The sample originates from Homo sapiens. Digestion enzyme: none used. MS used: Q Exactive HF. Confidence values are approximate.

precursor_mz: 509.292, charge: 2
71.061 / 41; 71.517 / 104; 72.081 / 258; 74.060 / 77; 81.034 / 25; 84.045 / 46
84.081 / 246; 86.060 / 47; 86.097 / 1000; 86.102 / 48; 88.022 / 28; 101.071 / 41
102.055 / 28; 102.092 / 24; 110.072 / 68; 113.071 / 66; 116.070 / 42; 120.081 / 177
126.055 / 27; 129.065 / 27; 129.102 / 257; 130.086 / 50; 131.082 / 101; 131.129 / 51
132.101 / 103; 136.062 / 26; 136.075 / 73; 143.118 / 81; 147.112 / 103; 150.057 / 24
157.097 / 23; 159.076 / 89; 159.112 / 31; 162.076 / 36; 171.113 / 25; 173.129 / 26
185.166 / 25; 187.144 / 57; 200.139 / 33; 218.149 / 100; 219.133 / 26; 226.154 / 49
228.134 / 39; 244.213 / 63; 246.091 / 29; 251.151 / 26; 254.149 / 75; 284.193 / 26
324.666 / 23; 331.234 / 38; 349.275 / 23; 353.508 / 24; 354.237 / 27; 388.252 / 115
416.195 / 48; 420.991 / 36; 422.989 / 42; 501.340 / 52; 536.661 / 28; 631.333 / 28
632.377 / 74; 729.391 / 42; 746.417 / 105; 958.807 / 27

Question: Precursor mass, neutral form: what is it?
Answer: M = (m/z − 1.00728) × 2 = 1016.569 Da.

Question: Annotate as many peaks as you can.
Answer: {"y1 +K": 147.11, "y2 +A": 218.15, "y3 +L": 331.23, "y4 +G": 388.25, "y5 +L": 501.34, "y6 +M": 632.38, "y7 +N": 746.42, "b2 +GT": 159.08, "y1-H2O": 129.10, "y1-NH3": 130.09, "y2-H2O": 200.14, "y7-NH3": 729.39, "b3-H2O": 254.15, "a2": 131.08, "internal LG-CO": 143.12, "internal LG": 171.11, "internal LN": 228.13, "internal NM": 246.09, "internal LGL": 284.19, "internal NMLG": 416.20, "imm. T": 74.06, "imm. K-NH3": 84.08, "imm. L/I": 86.10}

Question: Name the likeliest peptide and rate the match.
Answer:
* GTLNMLGLAK: 0.99